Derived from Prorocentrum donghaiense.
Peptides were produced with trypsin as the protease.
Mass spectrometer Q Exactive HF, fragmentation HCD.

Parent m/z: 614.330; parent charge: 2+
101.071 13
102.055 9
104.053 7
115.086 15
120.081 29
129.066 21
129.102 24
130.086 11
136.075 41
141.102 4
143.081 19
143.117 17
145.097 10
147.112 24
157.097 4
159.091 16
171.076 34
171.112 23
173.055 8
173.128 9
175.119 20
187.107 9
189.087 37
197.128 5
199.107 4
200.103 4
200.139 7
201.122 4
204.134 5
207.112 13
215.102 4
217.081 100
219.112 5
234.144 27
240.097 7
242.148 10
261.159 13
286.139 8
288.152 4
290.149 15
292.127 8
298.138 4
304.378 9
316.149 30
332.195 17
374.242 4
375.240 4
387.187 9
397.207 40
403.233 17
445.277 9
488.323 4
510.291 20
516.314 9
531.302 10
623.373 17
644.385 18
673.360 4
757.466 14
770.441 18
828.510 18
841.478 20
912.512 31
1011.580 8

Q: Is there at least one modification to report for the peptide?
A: No reportable modification.

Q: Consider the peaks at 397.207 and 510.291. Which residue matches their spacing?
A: It works out to 113.084, which fits leucine or isoleucine (L/I) (residue mass 113.084).

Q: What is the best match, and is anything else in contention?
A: TDVAAFLLYSK (very likely, 90%)

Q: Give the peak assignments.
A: 217.08 [b2] | 136.08 [imm(Y)] | 397.21 [y3] | 189.09 [a2] | 912.51 [y8] | 316.15 [b3] | 120.08 [imm(F)] | 234.14 [y2] | 147.11 [y1] | 129.10 [y1-H2O] | 171.11 [int. VA] | 510.29 [y4] | 841.48 [y7] | 143.08 [int. AA] | 770.44 [y6] | 403.23 [int. AAFL] | 332.20 [int. AFL] | 623.37 [y5] | 143.12 [int. VA-CO] | 290.15 [int. AAF] | 115.09 [int. AA-CO] | 261.16 [int. FL] | 130.09 [y1-NH3] | 242.15 [int. VAA] | 445.28 [int. AFLL] | 387.19 [b4] | 187.11 [int. DV-CO] | 286.14 [int. DVA] | 1011.58 [y9] | 219.11 [int. AF] | 298.14 [b3-H2O] | 374.24 [int. FLL] | 288.15 [a3] | 215.10 [int. DV]

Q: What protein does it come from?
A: Uncharacterized protein (PCOR1329_LOCUS65804, A0ABN9WFC4, Prorocentrum cordatum), residues 82 to 92.

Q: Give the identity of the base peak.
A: m/z: 217.081 | Ion: b2 | Description: the first 2 residues (TD), charge 1+

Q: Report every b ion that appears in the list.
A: b2, b3 and b4.